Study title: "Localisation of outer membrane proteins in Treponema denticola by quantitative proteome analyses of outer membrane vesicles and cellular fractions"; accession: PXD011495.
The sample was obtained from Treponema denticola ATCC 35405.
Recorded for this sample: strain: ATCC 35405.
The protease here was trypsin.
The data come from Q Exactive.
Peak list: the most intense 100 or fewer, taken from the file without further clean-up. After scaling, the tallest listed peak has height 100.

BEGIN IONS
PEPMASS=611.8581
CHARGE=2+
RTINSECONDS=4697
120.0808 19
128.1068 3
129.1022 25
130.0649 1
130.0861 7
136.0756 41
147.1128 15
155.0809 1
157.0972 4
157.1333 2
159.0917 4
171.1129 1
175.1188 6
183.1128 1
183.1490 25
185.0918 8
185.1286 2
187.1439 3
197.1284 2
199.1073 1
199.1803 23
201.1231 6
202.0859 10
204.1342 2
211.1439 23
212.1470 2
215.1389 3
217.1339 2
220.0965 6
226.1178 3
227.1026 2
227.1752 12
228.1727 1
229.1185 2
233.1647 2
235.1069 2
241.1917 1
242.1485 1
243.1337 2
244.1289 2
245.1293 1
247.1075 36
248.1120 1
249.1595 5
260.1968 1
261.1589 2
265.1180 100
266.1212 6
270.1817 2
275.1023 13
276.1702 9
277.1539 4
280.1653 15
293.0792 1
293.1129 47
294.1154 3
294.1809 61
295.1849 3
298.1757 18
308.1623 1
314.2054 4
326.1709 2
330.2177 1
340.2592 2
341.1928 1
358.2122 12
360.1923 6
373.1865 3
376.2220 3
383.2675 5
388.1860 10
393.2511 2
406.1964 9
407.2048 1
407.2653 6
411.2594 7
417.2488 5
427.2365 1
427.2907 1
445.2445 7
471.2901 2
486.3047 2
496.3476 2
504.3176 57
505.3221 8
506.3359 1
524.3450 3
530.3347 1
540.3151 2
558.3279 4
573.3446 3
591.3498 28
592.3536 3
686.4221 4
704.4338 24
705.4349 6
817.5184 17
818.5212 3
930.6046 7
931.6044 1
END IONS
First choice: EYLILSPIFK
Est. probability: 99%
Modified residues: none; Elemental formula: C61H95N11O15; Calculated monoisotopic mass: 1221.7009 Da; Matched intensity: 82%; Bond coverage: 8 of 9; Source protein: Uncharacterized protein (TDE_0515, Q73QC8); Protein positions: 272-281; Order not shown by the fragments: E1-Y2
What each peak is:
120.08 Imm-F
129.10 y1-H2O
130.09 y1-NH3
136.08 Imm-Y
147.11 y1
157.10 int. SP-CO
183.11 int. LS-H2O
183.15 int. PI-CO
185.09 int. SP
199.18 int. LI-CO
201.12 int. LS
211.14 int. PI
212.15 int. PI 13C
227.18 int. LI
233.16 int. IF-CO
261.16 int. IF
265.12 a2
266.12 a2 13C
275.10 b2-H2O
276.17 y2-H2O
277.15 y2-NH3
280.17 int. LSP-H2O
293.11 b2
294.12 b2 13C
294.18 y2
295.18 y2 13C
298.18 int. LSP
314.21 int. ILS
340.26 int. LIL
358.21 int. PIF
388.19 b3-H2O
406.20 b3
407.27 y3
411.26 int. ILSP
427.29 int. LILS
445.24 int. SPIF
486.30 y4-H2O
504.32 y4
505.32 y4 13C
573.34 y5-H2O
591.35 y5
592.35 y5 13C
686.42 y6-H2O
704.43 y6
705.43 y6 13C
817.52 y7
818.52 y7 13C
930.60 y8
931.60 y8 13C